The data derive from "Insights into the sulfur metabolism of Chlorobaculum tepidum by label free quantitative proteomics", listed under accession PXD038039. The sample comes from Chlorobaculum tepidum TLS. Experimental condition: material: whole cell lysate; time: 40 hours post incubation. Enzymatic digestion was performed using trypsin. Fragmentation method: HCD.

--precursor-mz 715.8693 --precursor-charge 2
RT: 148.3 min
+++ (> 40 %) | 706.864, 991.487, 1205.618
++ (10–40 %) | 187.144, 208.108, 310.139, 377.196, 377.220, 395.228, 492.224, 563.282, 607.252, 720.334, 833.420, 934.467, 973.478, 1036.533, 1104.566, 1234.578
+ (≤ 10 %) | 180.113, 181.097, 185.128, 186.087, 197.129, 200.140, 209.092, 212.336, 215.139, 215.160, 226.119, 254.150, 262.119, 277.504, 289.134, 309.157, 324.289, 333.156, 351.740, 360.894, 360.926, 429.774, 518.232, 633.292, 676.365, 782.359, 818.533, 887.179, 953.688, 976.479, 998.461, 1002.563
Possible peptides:
1. QPTIGTLIDDAMR	confident, 99%
Calculated mass: 1429.7235 Da | Precursor mass error: +0.4 ppm | Intensity explained: 72% | Bonds covered: 9 of 12 | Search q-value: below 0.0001 | Protein match: site-specific DNA-methyltransferase (adenine-specific) (hsdM-1, Q8KEL3) | Location: 98-110 | Species: Chlorobaculum tepidum | Observed mass: 1429.724 Da | Order not fixed by the main ion series: Q1-P2, A11-R13
Fragment assignments: [(187.144, "int TI-CO"), (197.129, "int TI-H2O"), (208.108, "b2-H2O+"), (209.092, "b2-NH3+"), (215.139, "int TI"), (226.119, "b2+"), (289.134, "y2-NH3+"), (309.157, "b3-H2O+"), (310.139, "b3-NH3+"), (377.196, "y3+"), (492.224, "y4+"), (607.252, "y5+"), (706.864, "precursor-H2O++"), (720.334, "y6+"), (833.420, "y7+"), (934.467, "y8+"), (973.478, "y9-H2O+"), (991.487, "y9+"), (1036.533, "b10-H2O+"), (1104.566, "y10+"), (1205.618, "y11+")]